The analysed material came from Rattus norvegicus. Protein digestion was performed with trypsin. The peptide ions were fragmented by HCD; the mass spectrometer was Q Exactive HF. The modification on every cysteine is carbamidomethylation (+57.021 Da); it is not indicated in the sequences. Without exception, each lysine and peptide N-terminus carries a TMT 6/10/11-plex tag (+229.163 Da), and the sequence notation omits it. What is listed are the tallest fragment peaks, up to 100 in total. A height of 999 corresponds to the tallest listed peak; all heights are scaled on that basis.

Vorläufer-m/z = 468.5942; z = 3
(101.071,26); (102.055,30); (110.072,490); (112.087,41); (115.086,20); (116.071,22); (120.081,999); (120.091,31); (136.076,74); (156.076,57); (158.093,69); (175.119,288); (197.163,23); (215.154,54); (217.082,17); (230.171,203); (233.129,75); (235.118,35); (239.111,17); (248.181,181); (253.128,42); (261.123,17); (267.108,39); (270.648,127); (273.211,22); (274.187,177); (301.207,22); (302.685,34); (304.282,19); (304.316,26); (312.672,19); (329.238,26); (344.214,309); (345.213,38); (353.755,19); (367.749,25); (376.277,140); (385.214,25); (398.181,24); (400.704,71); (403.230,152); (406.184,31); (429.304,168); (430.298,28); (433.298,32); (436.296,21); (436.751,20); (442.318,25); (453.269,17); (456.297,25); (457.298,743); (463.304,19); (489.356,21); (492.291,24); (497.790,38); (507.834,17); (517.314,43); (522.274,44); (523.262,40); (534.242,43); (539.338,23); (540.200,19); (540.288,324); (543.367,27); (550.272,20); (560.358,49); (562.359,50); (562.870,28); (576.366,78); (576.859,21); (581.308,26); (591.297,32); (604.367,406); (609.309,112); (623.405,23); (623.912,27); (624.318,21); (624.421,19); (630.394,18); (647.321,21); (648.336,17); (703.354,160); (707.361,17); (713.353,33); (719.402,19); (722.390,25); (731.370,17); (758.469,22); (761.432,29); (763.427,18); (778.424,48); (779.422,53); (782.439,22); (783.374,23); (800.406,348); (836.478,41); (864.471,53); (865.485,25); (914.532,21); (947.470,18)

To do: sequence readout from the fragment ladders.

Precursor: m/z 468.5942; charge: 3+; neutral mass: 1402.761 Da.

Reading from the C-terminal end, the y series starts at water plus a proton (19.018):
y1 175.119: +156.101 = R
y2 274.187: +99.068 = V
y3 403.230: +129.043 = E
y4 540.288: +137.058 = H
y5 703.354: +163.066 = Y
y6 800.406: +97.052 = P
y7 947.470: +147.064 = F
From the last y ion to the intact peptide (MH+): 456.30 = a gap (could be A + R, or L/I + N, or Q + V, after taking off the terminal +229.16, in either order)

For the b series, read from the N-terminus and start from a proton (1.007):
b1 344.214: +343.207 = N with the terminal +229.16
b2 457.298: +113.084 = L/I
b3 604.367: +147.069 = F

The spectrum is assigned to NIFPYHEVR, calculated mass 1402.756 Da. Caveat: nothing in these steps tells L from I.

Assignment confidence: high, 99%
Explained peaks:
  120.08 Imm-F
  457.30 b2
  110.07 Imm-H
  604.37 b3
  800.41 y6
  540.29 y4
  344.21 b1
  175.12 y1
  230.17 intact tag
  274.19 y2
  429.30 a2
  703.35 y5
  403.23 y3
  270.65 y4 2+
  576.37 a3
  233.13 int(PY-CO)
  136.08 Imm-Y
  400.70 y6 2+
  158.09 y1-NH3
  522.27 y4-H2O
  112.09 Imm-R-NH3
  523.26 y4-NH3
  267.11 int(HE)
  102.06 Imm-E
  398.18 int(PYH)
  783.37 y6-NH3
  947.47 y7
  261.12 int(PY)